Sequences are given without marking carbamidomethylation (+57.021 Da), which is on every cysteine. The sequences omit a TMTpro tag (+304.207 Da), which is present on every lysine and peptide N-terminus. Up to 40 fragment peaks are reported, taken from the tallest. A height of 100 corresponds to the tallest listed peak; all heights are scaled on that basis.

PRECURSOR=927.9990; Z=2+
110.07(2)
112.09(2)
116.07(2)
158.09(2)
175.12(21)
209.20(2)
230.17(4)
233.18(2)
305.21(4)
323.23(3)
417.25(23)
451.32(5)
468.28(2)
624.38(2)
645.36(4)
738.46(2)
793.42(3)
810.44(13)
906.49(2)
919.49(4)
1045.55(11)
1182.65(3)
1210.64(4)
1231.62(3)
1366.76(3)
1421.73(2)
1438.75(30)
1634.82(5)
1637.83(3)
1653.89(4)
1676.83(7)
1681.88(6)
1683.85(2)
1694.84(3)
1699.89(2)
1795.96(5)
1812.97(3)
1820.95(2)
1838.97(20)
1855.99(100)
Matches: {"YRADTLGELDLER": "99%"}
Modified residues: only the fixed ones | Elemental formula: C74[13C]7H132N20[15N]2O27 | Calculated mass: 1853.9808 Da | Matched intensity: 41% | Precursor neutral mass: 1853.983 Da | Stretches of unproven order: A3-D4, T5-E8, L9-D10, L11-E12
Fragment matches: 112.09 -> imm. R-NH3; 158.09 -> y1-NH3; 175.12 -> y1; 305.21 -> whole tag; 417.25 -> y3; 468.28 -> b1; 624.38 -> b2; 645.36 -> y5; 793.42 -> b4-NH3; 810.44 -> b4; 919.49 -> precursor-NH3²⁺; 1045.55 -> y9; 1182.65 -> a8; 1210.64 -> b8; 1231.62 -> y11; 1421.73 -> b10-NH3; 1438.75 -> b10

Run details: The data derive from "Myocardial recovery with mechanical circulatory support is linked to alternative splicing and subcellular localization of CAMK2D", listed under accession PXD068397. The analysed material came from Homo sapiens. The protease here was trypsin. Spectra from Q Exactive HF-X. Charge deconvolution was applied to those fragments whose charge was readable.